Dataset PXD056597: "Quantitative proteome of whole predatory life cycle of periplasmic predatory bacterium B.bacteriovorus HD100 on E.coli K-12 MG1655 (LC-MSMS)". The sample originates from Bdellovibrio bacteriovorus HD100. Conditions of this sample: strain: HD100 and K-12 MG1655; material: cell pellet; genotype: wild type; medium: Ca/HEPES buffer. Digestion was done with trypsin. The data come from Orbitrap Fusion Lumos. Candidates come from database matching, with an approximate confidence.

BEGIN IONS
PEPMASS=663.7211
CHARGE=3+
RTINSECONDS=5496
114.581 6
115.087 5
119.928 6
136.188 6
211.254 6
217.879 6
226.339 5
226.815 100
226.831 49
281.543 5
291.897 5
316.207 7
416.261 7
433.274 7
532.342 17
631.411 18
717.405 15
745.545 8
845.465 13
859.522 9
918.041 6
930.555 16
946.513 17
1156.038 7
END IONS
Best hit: [TMTpro]-QVVIDAITQGMLVAAR (0.99)
Modifications: a TMTpro tag on the N-terminus
Monoisotopic mass: 1988.1413 Da
Precursor error: +0.1 ppm
Bonds covered: 9 of 15
Protein: Transcription termination/antitermination protein NusA (nusA, Q6MMS7)
Position in protein: 25-40
Order not fixed by the main ion series: I4-D5, G10-L12, V13-R16
Peak annotations: 631.411 [b3+]; 532.342 [b2+]; 946.513 [y9+]; 930.555 [b6+]; 717.405 [y7+]; 845.465 [y8+]; 859.522 [b5+]; 433.274 [b1+]; 416.261 [y4+]